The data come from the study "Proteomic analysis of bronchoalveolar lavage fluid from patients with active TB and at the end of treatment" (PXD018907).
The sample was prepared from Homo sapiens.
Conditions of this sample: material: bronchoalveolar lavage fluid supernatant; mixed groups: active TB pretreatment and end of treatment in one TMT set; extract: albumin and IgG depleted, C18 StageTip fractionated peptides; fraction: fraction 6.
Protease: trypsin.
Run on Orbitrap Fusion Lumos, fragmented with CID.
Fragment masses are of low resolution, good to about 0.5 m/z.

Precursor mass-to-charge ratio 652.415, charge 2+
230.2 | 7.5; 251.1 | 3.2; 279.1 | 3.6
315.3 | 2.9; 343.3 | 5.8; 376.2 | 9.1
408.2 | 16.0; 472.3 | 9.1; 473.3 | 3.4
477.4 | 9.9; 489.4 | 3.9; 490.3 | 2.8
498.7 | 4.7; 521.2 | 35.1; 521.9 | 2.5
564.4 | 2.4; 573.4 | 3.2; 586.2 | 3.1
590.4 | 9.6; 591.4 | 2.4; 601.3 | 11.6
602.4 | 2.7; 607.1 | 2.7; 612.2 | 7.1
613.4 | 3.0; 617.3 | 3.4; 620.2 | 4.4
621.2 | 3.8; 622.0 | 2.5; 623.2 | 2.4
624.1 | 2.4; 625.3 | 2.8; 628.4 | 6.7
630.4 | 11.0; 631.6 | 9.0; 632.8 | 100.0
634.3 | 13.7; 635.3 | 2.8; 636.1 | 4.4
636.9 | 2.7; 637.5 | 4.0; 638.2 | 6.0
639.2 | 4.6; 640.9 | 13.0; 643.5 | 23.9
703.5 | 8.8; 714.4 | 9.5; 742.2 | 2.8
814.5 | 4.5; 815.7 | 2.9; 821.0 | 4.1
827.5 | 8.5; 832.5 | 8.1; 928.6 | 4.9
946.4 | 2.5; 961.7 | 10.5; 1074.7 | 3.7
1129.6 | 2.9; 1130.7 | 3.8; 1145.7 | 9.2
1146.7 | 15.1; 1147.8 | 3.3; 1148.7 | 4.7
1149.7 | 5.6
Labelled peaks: 376.2 (y(1) +K[+229.1629]); 477.4 (y(2) +T); 590.4 (y(3) +L); 703.5 (y(4) +L); 832.5 (y(5) +E); 961.7 (y(6) +E); 343.3 (b(1) +[+229.1629]-L); 472.3 (b(2) +E); 601.3 (b(3) +E); 714.4 (b(4) +L); 827.5 (b(5) +L); 928.6 (b(6) +T); 814.5 (y(5)-H2O); 315.3 (a(1)); 643.5 (precursor-H2O 2+); 473.3 (b(2) iso1); 591.4 (y(3) iso1); 602.4 (b(3) iso1); 815.7 (y(5)-H2O iso1)
Putative peptide: [+229.1629]-LEELLTK[+229.1629]
Probability correct: 0.30
Close rivals: [+229.1629]-LEELITK[+229.1629] - 0.30; [+229.1629]-IEELITK[+229.1629] - 0.30; [+229.1629]-EIEILTK[+229.1629] - 0.05
Precursor neutral mass: 1302.815 Da